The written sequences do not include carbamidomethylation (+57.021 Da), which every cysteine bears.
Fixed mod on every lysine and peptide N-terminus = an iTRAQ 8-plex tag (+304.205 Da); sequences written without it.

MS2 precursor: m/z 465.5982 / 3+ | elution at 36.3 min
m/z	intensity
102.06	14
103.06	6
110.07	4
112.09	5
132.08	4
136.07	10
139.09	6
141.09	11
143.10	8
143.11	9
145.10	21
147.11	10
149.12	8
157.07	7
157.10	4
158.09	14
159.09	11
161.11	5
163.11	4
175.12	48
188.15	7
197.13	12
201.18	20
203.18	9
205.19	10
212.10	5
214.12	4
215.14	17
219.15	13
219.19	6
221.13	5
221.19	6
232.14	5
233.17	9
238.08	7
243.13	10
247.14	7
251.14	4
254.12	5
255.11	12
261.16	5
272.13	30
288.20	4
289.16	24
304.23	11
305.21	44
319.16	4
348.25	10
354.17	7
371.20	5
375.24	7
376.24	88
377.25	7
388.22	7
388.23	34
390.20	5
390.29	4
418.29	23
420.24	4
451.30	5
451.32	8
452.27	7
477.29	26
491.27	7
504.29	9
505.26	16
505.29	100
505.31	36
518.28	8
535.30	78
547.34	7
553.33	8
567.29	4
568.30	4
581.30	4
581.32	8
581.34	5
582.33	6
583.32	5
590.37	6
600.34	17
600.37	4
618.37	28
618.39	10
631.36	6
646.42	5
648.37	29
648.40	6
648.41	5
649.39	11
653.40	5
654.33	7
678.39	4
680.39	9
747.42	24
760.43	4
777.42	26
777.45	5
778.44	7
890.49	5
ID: AEIELFVNR (prob. 99%)
Modifications: only the fixed ones
Formula: C56[13C]7H103N16[15N]O18
Mass error: -10.3 ppm
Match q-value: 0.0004
From protein: Transmembrane 9 superfamily member (TM9SF2, A0ABI7WLH4)
Order not fixed by the main ion series: none
What each peak is: y1+ = 175.12, y2+ = 289.16, y3+ = 388.23, y4+ = 535.30, y6+ = 777.42, b1+ = 376.24, b2+ = 505.29, b3+ = 618.37, b4+ = 747.42, y1-NH3+ = 158.09, y2-NH3+ = 272.13, y3-NH3+ = 371.20, y4-NH3+ = 518.28, y5-NH3+ = 631.36, b3-H2O+ = 600.37, a1+ = 348.25, a2+ = 477.29, EI-CO internal = 215.14, EI internal = 243.13, FV internal = 247.14, Imm-E = 102.06, Imm-R-NH3 = 112.09, tag ion = 305.21

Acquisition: The analysed material came from Felis catus. Recorded for this sample: time: 7 days post-infection. Peptides were produced with trypsin as the protease. Spectra from TripleTOF 5600.